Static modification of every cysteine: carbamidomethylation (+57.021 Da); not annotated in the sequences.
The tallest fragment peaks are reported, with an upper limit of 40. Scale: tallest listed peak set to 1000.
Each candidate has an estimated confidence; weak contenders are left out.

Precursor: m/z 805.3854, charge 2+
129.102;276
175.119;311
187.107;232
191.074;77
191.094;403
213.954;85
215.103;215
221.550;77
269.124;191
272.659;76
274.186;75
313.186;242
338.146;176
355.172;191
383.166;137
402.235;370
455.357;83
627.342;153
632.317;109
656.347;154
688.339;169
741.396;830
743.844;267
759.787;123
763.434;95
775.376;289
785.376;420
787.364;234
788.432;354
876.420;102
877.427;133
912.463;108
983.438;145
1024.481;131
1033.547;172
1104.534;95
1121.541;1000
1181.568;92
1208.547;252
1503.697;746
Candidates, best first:
- DVTCTPHATPQPSKA - 90%
Calculated monoisotopic mass: 1608.7566 Da
Error: -0.2 ppm
Intensity explained: 28%
Species: Streptomyces rimosus
Neutral mass: 1608.756 Da
Order not fixed by the main ion series: D1-V2, T3-T5, P6-T9, P10-Q11, P12-A15
What each peak is: 1503.697 b14-NH3, 402.235 y4, 1208.547 b11, 313.186 PSK internal, 187.107 a2, 215.103 b2, 1033.547 y10, 627.342 y6, 983.438 b9, 632.317 PHATPQ internal

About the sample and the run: The sample was sourced from Streptomyces rimosus subsp. rimosus. Conditions of this sample: material: cells. The protease used was trypsin. Tandem mass spectra were obtained on Q Exactive HF. Peaks come from MaxQuant's processed lists, in which most multiply charged fragments are given as 1+.